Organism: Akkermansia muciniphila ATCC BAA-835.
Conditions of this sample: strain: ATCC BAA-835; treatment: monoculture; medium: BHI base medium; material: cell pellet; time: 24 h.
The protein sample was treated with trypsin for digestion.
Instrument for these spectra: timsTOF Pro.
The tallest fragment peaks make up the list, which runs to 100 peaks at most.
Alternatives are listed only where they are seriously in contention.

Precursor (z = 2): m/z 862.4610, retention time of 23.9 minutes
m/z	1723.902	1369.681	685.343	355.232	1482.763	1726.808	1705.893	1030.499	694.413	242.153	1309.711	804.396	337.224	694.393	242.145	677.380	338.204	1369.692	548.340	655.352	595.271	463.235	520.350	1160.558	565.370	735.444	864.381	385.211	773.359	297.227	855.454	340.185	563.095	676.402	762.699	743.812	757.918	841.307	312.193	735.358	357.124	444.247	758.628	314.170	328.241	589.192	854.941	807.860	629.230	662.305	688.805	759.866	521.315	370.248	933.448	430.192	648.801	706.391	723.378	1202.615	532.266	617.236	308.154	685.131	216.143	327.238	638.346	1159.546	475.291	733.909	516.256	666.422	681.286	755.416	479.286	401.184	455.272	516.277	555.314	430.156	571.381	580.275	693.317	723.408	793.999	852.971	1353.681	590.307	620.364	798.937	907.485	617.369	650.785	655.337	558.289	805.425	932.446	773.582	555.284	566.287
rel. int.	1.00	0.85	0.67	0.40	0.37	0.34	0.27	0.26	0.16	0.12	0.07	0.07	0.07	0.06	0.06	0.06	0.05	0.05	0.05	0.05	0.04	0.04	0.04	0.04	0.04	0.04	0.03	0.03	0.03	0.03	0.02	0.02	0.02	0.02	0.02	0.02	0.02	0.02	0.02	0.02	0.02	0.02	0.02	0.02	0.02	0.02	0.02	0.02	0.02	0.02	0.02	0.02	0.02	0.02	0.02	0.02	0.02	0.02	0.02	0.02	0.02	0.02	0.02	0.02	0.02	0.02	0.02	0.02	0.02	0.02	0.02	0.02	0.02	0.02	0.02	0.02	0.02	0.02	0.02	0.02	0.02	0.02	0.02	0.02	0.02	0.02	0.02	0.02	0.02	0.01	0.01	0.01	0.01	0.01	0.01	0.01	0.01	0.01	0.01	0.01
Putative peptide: QLLPIEPEPLMNMAK (secure, 99%)
Modifications: none; Calculated mass: 1722.9048 Da; Matched intensity: 65%; Cleavages seen: 7 of 14; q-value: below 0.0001; Observed mass: 1722.907 Da
Explained peaks: b2 242.153; a3 327.238; b3-H2O 337.224; b3-NH3 338.204; PIE internal 340.185; b3 355.232; y4 463.235; b5-NH3 548.340; b5 565.370; y10²⁺ 580.275; b6-H2O 676.402; b6-NH3 677.380; y12²⁺ 685.343; b6 694.413; y7 804.396; y8 933.448; y9 1030.499; y10 1159.546; y12 1369.681; y13 1482.763; precursor 1723.902